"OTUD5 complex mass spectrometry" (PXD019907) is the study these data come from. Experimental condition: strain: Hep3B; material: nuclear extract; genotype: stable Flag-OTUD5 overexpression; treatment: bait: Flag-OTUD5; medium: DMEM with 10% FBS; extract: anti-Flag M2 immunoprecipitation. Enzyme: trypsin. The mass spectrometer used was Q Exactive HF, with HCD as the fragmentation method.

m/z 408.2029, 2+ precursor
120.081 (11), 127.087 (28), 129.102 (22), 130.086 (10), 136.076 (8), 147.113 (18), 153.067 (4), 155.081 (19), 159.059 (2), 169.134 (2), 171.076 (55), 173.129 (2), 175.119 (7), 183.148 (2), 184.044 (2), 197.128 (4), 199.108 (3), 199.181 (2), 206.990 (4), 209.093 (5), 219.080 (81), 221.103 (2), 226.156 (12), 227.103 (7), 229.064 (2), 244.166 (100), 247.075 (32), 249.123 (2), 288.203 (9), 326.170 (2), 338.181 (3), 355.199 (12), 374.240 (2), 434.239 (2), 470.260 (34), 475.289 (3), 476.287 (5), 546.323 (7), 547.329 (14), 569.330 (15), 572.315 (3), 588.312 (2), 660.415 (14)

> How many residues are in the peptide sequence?
7 amino acid residues.

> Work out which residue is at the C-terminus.
Lysine, K.

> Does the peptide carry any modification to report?
Negative.

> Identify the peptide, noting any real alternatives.
DMVPEPK
How sure: 0.95

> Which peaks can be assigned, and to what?
129.10 (y1-H2O) | 130.09 (y1-NH3) | 147.11 (y1) | 169.13 (internal-VP-CO) | 197.13 (internal-VP) | 199.11 (internal-PE-CO) | 209.09 (internal-PE-H2O) | 219.08 (a2) | 226.16 (y2-H2O) | 227.10 (internal-PE) | 229.06 (b2-H2O) | 244.17 (y2) | 247.08 (b2) | 326.17 (internal-VPE) | 355.20 (y3-H2O) | 470.26 (y4) | 569.33 (y5)

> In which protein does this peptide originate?
Cytochrome c oxidase subunit 5A, mitochondrial (COX5A, P20674), residues 81 to 87.